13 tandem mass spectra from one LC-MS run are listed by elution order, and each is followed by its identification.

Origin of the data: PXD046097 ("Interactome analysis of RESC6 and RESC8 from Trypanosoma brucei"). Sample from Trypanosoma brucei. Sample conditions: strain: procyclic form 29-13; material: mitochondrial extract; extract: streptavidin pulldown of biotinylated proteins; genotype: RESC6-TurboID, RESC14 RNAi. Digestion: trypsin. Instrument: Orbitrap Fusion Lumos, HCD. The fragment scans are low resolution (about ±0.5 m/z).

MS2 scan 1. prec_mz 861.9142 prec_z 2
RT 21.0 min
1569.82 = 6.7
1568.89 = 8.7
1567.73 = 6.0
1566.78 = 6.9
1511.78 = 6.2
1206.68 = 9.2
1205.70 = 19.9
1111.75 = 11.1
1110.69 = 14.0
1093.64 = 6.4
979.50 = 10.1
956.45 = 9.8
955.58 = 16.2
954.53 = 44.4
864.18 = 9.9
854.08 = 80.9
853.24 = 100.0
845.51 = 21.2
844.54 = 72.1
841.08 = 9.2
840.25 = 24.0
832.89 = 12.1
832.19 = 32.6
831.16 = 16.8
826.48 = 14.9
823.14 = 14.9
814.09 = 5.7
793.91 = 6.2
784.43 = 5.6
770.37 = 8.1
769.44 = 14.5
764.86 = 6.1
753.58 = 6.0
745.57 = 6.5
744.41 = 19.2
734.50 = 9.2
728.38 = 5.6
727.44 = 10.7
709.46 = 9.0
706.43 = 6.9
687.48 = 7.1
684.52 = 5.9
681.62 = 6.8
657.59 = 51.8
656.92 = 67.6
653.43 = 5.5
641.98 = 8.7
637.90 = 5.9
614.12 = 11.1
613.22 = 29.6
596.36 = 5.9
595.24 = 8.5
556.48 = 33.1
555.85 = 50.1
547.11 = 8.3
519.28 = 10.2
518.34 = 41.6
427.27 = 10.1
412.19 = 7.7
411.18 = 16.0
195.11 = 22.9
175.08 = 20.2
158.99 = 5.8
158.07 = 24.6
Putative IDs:
- HGTDSDRPLPEGQGTR - fairly confident
Mods: none
Identified fragments: y1-NH3 at 158.07, y1 at 175.08, b2 at 195.11, b4 at 411.18, y5 at 518.34, y5 M+1 at 519.28, y10++ at 555.85, b6-H2O at 595.24, b6 at 613.22, b6 M+1 at 614.12, y12++ at 656.92, y7-NH3 at 727.44, y7-NH3 M+1 at 728.38, y7 at 744.41, y7 M+1 at 745.57, y14++ at 764.86, b7 at 769.44, b7 M+1 at 770.37, y15-H2O++ at 784.43, parent-H2O++ at 853.24, y9 at 954.53, y9 M+1 at 955.58, b9 at 979.50, y10-NH3 at 1093.64, y10 at 1110.69, y10 M+1 at 1111.75, b11 at 1205.70, b11 M+1 at 1206.68, y14-NH3 at 1511.78

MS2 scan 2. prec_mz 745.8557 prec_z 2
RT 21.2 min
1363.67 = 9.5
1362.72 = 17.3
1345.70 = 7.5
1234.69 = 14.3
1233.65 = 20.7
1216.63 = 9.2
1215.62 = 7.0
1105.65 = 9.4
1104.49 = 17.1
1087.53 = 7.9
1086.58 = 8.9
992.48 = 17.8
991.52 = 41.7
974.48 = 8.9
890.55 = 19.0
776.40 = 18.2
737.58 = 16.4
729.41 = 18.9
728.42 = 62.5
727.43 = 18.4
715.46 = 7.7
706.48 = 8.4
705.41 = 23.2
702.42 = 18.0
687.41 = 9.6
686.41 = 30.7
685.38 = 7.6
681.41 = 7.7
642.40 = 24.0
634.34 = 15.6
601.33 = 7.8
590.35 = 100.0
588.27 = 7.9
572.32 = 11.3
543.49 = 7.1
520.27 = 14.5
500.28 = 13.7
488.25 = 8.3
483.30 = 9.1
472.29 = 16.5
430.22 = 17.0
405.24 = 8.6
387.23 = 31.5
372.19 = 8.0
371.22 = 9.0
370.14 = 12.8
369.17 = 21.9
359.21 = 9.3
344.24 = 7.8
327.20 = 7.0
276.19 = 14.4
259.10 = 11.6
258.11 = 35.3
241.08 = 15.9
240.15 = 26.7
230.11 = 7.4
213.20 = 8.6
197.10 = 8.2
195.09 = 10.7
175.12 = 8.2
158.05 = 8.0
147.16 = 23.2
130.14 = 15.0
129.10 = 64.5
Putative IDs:
- KEEITNAANDEEK - confident
Mods: none
Identified fragments: y1-H2O at 129.10, y1 at 147.16, a2 at 230.11, b2-H2O at 240.15, b2 at 258.11, y2 at 276.19, y6-H2O++ at 344.24, a3 at 359.21, b3-H2O at 369.17, b3 at 387.23, y3 at 405.24, a4 at 472.29, b4-NH3 at 483.30, b4 at 500.28, y4 at 520.27, b5 at 601.33, y5 at 634.34, y6 at 705.41, y6 M+1 at 706.48, b6 at 715.46, y7 at 776.40, y8 at 890.55, y9-NH3 at 974.48, y9 at 991.52, y9 M+1 at 992.48, b10 at 1086.58, y10 at 1104.49, y10 M+1 at 1105.65, y11-NH3 at 1216.63, y11 at 1233.65, y11 M+1 at 1234.69, y12-NH3 at 1345.70, y12 at 1362.72, y12 M+1 at 1363.67

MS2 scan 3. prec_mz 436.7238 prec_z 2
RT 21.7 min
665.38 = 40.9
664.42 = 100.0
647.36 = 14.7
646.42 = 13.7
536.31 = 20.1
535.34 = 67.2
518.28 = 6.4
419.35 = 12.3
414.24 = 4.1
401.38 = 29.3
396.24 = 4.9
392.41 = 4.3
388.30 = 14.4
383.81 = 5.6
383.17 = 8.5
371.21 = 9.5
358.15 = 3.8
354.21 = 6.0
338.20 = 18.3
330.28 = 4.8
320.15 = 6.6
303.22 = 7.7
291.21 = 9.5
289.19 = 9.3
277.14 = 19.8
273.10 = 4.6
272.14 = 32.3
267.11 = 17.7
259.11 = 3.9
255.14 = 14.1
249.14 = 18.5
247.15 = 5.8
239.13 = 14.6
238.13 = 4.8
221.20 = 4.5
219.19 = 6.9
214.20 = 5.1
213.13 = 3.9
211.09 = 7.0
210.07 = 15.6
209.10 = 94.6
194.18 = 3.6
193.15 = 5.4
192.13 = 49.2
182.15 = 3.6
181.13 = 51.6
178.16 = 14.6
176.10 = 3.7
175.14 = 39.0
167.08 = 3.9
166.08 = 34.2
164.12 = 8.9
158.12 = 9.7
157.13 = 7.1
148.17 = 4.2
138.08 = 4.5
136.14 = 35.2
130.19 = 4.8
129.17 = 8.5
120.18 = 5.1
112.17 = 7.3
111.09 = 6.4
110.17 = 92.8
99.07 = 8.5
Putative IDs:
- AHEFVNR - confident
Mods: none
Identified fragments: Imm-H at 110.17, Imm-F at 120.18, y1-H2O at 157.13, y1-NH3 at 158.12, y1 at 175.14, a2 at 181.13, b2 at 209.10, y2-NH3 at 272.14, y2 at 289.19, b3-H2O at 320.15, b3 at 338.20, y3-NH3 at 371.21, y3 at 388.30, y6++ at 401.38, y4-NH3 at 518.28, y4 at 535.34, y4 M+1 at 536.31, y5-H2O at 646.42, y5-NH3 at 647.36, y5 at 664.42, y5 M+1 at 665.38

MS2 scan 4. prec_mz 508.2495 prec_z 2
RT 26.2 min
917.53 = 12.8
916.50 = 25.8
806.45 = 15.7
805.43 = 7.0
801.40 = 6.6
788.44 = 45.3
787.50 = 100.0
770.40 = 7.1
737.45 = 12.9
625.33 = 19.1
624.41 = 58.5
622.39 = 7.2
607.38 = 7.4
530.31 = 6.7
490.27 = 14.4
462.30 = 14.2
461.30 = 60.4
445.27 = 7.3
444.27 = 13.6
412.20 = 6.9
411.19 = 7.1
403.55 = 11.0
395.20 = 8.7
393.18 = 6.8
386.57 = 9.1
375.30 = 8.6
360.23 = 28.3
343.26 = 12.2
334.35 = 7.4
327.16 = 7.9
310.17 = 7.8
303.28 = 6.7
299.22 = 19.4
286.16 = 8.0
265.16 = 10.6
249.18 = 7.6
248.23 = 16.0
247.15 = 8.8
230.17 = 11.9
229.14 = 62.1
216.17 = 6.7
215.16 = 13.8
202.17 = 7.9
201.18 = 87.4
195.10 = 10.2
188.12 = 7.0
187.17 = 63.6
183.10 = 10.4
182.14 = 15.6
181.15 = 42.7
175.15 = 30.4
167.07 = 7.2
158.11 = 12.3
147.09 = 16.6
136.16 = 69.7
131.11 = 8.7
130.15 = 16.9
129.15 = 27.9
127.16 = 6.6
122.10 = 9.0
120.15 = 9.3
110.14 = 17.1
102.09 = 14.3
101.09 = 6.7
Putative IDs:
- VEYYTGGAR - confident
Mods: none
Identified fragments: Imm-Y at 136.16, y1-NH3 at 158.11, y1 at 175.15, a2 at 201.18, b2 at 229.14, y3-NH3 at 286.16, y3 at 303.28, y4-NH3 at 343.26, y4 at 360.23, y5-NH3 at 444.27, y5 at 461.30, y5 M+1 at 462.30, y6-NH3 at 607.38, y6 at 624.41, y6 M+1 at 625.33, y7 at 787.50, y7 M+1 at 788.44, y8 at 916.50, y8 M+1 at 917.53

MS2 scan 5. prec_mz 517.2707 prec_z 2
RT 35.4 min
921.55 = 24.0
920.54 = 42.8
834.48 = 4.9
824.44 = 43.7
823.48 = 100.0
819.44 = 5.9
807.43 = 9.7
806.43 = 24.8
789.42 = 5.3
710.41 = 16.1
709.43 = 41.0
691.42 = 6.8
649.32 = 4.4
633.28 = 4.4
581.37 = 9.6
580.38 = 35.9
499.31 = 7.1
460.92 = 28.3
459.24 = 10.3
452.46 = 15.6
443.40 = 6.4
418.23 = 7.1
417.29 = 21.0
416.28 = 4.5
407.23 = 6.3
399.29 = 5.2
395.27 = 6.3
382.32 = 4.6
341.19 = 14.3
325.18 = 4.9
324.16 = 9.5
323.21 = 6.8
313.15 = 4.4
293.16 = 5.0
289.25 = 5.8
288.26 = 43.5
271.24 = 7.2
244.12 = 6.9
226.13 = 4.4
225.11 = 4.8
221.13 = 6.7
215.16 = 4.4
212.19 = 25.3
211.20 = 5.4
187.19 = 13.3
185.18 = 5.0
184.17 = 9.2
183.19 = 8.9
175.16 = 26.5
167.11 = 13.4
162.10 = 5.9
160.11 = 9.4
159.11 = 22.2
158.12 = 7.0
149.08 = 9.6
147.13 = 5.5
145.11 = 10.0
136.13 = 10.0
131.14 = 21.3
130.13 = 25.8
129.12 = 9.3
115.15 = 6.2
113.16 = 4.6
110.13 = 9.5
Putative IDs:
- IPNEYELR - confident
Mods: none
Identified fragments: Imm-Y at 136.13, y1-NH3 at 158.12, y1 at 175.16, a2 at 183.19, b2 at 211.20, y2-NH3 at 271.24, y2 at 288.26, y3-H2O at 399.29, y3 at 417.29, y3 M+1 at 418.23, y7++ at 460.92, y4 at 580.38, y4 M+1 at 581.37, y5-H2O at 691.42, y5 at 709.43, y5 M+1 at 710.41, y6-NH3 at 806.43, y6-NH3 M+1 at 807.43, y6 at 823.48, y6 M+1 at 824.44, y7 at 920.54, y7 M+1 at 921.55

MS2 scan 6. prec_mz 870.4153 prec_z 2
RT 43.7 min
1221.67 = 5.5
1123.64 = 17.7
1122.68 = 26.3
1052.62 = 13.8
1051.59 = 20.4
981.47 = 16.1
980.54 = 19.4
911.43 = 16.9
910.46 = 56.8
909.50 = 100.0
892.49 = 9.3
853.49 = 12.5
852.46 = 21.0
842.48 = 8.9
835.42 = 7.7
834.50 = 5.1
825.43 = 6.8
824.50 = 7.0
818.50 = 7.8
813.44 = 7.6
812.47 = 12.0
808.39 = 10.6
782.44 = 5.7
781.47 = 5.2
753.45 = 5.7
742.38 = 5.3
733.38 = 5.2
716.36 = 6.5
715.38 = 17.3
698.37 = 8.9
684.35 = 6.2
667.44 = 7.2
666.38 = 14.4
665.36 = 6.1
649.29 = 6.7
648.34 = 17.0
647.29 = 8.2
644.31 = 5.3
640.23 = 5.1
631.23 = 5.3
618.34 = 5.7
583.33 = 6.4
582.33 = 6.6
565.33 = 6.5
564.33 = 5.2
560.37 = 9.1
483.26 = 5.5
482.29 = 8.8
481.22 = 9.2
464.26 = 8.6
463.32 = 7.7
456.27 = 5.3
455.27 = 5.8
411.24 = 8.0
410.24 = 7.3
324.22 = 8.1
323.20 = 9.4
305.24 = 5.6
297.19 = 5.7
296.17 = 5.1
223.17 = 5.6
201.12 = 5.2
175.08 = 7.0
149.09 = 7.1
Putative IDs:
- AESSGSVAAAPPPPWC[+57.0215]R - confident
Mods: carbamidomethylation on C16
Identified fragments: y1 at 175.08, b2 at 201.12, y5-NH3 at 698.37, y5 at 715.38, y5 M+1 at 716.36, b9-H2O at 742.38, y6 at 812.47, y7-NH3 at 892.49, y7 at 909.50, y7 M+1 at 910.46, y8 at 980.54, y9 at 1051.59, y9 M+1 at 1052.62, y10 or b13 at 1122.68, y11 at 1221.67

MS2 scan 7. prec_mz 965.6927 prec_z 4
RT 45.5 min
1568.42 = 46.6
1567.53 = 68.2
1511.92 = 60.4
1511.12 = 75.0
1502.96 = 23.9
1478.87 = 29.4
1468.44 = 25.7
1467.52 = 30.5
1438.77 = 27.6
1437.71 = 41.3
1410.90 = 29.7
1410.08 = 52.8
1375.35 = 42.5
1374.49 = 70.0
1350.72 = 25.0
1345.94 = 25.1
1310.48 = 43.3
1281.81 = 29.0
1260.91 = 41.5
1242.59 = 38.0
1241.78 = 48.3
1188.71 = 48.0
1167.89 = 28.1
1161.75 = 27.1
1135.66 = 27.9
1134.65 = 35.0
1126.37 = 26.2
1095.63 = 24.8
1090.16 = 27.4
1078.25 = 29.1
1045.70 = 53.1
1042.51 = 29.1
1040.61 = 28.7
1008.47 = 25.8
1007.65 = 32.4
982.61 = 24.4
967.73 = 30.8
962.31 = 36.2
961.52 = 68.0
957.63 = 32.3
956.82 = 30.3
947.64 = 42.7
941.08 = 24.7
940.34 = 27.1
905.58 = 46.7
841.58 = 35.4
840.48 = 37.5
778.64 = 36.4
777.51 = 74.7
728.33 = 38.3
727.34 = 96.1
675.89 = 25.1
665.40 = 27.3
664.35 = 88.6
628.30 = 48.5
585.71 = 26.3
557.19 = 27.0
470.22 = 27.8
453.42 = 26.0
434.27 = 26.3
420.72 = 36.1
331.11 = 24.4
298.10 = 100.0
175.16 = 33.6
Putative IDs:
- HC[+57.0215]GDSAVLSDAGAVADRGPGWGNATSSENDKITEMQR - confident
Mods: carbamidomethylation on C2
Identified fragments: y1 at 175.16, b2 at 298.10, b8++ at 420.72, y3 at 434.27, y7++ at 453.42, b4 at 470.22, b5 at 557.19, b12++ at 585.71, b6 at 628.30, y5 at 664.35, y5 M+1 at 665.40, y11++ at 675.89, b7 at 727.34, b7 M+1 at 728.33, y6 at 777.51, y6 M+1 at 778.64, b8 at 840.48, y7 at 905.58, y27+++ at 940.34, b20++ at 947.64, parent-H2O++++ at 961.52, y29+++ at 1007.65, b21++ at 1040.61, b10 at 1042.51, y31+++ at 1078.25, b23++ at 1126.37, y9 at 1134.65, y9 M+1 at 1135.66, b24++ at 1161.75, y21++ at 1167.89, y36+++ or b13 at 1241.78, y23++ at 1260.91, y24++ at 1310.48, y25++ at 1345.94, y11 at 1350.72, y26++ at 1374.49, y27++ at 1410.08, y12 at 1437.71, y12 M+1 at 1438.77, y28++ at 1467.52, y29++ at 1511.12, y30++ at 1567.53

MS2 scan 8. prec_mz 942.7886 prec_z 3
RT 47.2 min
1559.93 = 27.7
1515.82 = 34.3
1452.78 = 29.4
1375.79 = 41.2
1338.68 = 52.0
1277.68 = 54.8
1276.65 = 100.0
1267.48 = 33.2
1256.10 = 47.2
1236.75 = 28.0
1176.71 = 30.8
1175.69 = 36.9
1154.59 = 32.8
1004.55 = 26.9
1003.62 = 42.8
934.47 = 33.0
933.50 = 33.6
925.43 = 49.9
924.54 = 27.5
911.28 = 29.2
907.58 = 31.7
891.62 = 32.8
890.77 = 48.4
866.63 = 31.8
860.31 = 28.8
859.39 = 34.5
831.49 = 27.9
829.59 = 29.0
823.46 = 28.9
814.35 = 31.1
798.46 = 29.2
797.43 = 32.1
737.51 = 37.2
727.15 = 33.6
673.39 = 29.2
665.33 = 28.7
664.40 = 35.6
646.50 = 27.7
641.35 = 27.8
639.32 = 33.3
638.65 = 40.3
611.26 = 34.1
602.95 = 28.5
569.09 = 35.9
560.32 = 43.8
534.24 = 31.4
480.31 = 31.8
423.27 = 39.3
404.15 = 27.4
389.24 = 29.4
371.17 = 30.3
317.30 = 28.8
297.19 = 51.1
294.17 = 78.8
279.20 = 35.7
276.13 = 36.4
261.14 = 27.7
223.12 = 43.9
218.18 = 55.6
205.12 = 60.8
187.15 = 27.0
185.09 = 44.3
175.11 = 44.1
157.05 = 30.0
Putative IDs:
- GVHEGLAC[+57.0215]QDSIALVTGDHEGAYEVAK - confident
Mods: carbamidomethylation on C8
Identified fragments: b2 at 157.05, y2 at 218.18, b3 at 294.17, b6++ at 297.19, y3 at 317.30, b4 at 423.27, b5 at 480.31, b10++ at 534.24, b7-H2O at 646.50, b7 at 664.40, y7 at 737.51, y8 at 866.63, y25+++ at 890.77, a9 at 924.54, y9 at 1003.62, y9 M+1 at 1004.55, b11 at 1154.59, y11 at 1175.69, y11 M+1 at 1176.71, y24++ at 1267.48, y12 at 1276.65, y12 M+1 at 1277.68, b13 at 1338.68, y13 at 1375.79, y15 at 1559.93

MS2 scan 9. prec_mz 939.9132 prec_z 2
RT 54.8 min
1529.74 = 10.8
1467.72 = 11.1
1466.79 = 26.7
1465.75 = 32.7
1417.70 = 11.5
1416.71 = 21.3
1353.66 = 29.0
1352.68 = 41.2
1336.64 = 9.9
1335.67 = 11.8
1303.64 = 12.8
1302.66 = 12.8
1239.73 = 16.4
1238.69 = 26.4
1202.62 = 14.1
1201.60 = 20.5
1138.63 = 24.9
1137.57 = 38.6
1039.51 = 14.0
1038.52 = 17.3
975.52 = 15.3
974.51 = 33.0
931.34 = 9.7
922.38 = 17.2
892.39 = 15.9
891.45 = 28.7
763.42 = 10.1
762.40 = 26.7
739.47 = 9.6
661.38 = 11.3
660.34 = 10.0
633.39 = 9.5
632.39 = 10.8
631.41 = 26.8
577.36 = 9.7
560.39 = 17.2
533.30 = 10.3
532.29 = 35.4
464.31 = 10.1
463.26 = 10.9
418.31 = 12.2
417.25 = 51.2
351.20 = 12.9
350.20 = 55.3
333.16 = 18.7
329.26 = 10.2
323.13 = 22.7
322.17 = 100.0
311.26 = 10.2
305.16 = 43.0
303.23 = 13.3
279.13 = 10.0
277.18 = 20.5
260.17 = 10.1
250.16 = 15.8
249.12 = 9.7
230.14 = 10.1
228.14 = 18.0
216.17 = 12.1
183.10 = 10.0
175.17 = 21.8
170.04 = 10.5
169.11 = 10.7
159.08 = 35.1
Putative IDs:
- WYLNTYM[+15.9949]EMVDNQR - confident
Mods: oxidation on M7
Identified fragments: y1 at 175.17, y2 at 303.23, a2 at 322.17, b2 at 350.20, b2 M+1 at 351.20, y3 at 417.25, y3 M+1 at 418.31, b3 at 463.26, y4 at 532.29, y4 M+1 at 533.30, b4-NH3 at 560.39, b4 at 577.36, y5 at 631.41, y5 M+1 at 632.39, b5-H2O at 660.34, b5-NH3 at 661.38, y6 at 762.40, y6 M+1 at 763.42, y7 at 891.45, y7 M+1 at 892.39, y8 at 1038.52, y8 M+1 at 1039.51, y9 at 1201.60, y9 M+1 at 1202.62, y10 at 1302.66, y10 M+1 at 1303.64, y11 at 1416.71, y11 M+1 at 1417.70, y12 at 1529.74

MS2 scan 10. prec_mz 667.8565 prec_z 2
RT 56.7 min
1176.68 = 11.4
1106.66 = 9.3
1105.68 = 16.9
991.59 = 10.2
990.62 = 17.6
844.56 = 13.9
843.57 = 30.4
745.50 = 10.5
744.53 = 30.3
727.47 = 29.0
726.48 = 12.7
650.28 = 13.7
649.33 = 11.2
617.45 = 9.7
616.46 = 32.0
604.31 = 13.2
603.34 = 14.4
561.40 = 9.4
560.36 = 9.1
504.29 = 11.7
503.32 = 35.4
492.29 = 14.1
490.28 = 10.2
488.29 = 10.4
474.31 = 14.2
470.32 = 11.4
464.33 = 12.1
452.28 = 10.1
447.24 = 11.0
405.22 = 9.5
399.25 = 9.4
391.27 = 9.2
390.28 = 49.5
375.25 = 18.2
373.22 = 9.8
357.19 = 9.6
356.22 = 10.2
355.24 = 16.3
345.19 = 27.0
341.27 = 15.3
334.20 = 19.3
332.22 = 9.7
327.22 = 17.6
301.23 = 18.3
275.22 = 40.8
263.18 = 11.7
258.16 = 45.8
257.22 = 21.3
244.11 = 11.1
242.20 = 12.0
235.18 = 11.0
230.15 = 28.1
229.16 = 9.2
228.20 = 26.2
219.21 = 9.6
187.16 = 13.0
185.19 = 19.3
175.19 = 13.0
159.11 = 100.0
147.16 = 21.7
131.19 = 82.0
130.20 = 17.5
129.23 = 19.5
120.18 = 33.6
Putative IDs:
- SAADFVQLIDQK - confident
Mods: none
Identified fragments: Imm-F at 120.18, a2 at 131.19, y1 at 147.16, b2 at 159.11, b3 at 230.15, y2-H2O at 257.22, y2-NH3 at 258.16, y2 at 275.22, b4-H2O at 327.22, b4 at 345.19, y3-NH3 at 373.22, y3 at 390.28, y3 M+1 at 391.27, a5 at 464.33, b5-H2O at 474.31, b5 at 492.29, y4 at 503.32, y4 M+1 at 504.29, y5 at 616.46, y5 M+1 at 617.45, y6-H2O at 726.48, y6-NH3 at 727.47, y6 at 744.53, y6 M+1 at 745.50, y7 at 843.57, y7 M+1 at 844.56, y8 at 990.62, y8 M+1 at 991.59, y9 at 1105.68, y9 M+1 at 1106.66, y10 at 1176.68

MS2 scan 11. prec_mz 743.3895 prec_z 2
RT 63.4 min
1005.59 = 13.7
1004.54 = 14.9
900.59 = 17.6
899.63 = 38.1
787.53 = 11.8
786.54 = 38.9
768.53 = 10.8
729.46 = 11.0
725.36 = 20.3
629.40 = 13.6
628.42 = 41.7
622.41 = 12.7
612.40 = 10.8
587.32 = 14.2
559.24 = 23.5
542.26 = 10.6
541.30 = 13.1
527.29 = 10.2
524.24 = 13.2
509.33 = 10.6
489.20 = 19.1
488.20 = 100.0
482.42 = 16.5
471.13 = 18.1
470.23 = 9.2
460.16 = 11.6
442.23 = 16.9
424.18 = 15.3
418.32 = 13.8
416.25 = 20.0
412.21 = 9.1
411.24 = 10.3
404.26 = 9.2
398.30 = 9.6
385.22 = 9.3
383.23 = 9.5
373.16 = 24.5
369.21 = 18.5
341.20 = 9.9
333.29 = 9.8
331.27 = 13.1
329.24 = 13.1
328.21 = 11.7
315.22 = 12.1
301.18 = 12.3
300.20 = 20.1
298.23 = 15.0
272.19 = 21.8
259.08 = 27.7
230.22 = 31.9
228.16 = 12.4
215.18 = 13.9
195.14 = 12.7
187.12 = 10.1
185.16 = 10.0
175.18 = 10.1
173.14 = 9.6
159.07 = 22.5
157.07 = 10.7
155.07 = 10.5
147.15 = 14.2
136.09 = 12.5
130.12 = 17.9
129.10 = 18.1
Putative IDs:
- [-17.0265]-QM[+15.9949]NDVLGTPLSALK - confident
Mods: cyclisation to pyroglutamate on the N-terminus and oxidation on M2
Identified fragments: y1-H2O at 129.10, y1 at 147.15, b2 at 259.08, y3 at 331.27, b3 at 373.16, y4 at 418.32, a4 at 460.16, b4-H2O at 470.23, b4-NH3 at 471.13, b4 at 488.20, b4 M+1 at 489.20, a5 at 559.24, b5 at 587.32, y6 at 628.42, y6 M+1 at 629.40, y7 at 729.46, y8-H2O at 768.53, y8 at 786.54, y8 M+1 at 787.53, y9 at 899.63, y9 M+1 at 900.59

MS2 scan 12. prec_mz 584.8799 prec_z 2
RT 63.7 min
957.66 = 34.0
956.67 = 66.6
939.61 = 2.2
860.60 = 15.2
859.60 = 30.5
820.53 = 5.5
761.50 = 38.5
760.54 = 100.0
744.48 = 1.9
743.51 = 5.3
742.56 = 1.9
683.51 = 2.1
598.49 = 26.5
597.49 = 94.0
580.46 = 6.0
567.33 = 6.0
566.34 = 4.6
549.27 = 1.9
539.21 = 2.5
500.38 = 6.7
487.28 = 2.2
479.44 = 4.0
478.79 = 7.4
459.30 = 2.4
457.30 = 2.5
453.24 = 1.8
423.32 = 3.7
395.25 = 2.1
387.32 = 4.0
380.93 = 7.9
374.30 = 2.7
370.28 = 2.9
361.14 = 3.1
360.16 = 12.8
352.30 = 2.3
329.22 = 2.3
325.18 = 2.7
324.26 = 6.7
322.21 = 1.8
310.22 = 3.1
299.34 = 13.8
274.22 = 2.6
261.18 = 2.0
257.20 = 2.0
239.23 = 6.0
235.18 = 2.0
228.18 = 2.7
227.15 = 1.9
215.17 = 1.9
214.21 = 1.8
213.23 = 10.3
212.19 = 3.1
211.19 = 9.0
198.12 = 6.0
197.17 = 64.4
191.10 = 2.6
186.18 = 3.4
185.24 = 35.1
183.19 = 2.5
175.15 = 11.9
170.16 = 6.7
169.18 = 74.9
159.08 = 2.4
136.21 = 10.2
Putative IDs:
- VLPVYPLLVR - confident
Mods: none
Identified fragments: Imm-Y at 136.21, y1 at 175.15, a2 at 185.24, b2 at 213.23, y2 at 274.22, y5++ at 299.34, b3 at 310.22, y3-NH3 at 370.28, y6++ at 380.93, y3 at 387.32, y4 at 500.38, y5-NH3 at 580.46, y5 at 597.49, y5 M+1 at 598.49, y6-NH3 at 743.51, y6-NH3 M+1 at 744.48, y6 at 760.54, y6 M+1 at 761.50, y7 at 859.60, y7 M+1 at 860.60, y8-NH3 at 939.61, y8 at 956.67, y8 M+1 at 957.66

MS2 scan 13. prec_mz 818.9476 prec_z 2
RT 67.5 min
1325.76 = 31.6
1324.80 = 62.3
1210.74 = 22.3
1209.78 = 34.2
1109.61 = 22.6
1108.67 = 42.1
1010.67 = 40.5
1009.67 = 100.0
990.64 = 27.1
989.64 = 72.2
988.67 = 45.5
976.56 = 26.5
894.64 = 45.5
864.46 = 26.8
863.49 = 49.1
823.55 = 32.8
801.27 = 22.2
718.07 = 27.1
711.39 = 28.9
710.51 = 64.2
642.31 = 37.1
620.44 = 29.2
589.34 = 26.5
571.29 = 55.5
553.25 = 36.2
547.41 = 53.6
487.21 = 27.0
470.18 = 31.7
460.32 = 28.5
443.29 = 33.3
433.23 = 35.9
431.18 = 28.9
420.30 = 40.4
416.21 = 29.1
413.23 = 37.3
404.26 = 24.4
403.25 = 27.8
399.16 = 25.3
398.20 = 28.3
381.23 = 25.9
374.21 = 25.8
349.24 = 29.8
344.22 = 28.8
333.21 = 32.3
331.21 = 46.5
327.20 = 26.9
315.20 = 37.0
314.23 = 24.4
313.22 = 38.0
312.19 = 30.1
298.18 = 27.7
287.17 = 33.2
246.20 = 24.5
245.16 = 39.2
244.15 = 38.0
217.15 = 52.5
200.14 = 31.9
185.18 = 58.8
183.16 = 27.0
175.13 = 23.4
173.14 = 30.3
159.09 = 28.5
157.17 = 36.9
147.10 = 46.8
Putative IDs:
- IAQDTVDALYSSLLK - confident
Mods: none
Identified fragments: y1 at 147.10, a2 at 157.17, b2 at 185.18, b3 at 313.22, y7-H2O++ at 403.25, y4 at 460.32, y5 at 547.41, y6 at 710.51, y6 M+1 at 711.39, y13-H2O++ at 718.07, y7 at 823.55, y8 at 894.64, y9 at 1009.67, y9 M+1 at 1010.67, y10 at 1108.67, y10 M+1 at 1109.61, y11 at 1209.78, y11 M+1 at 1210.74, y12 at 1324.80, y12 M+1 at 1325.76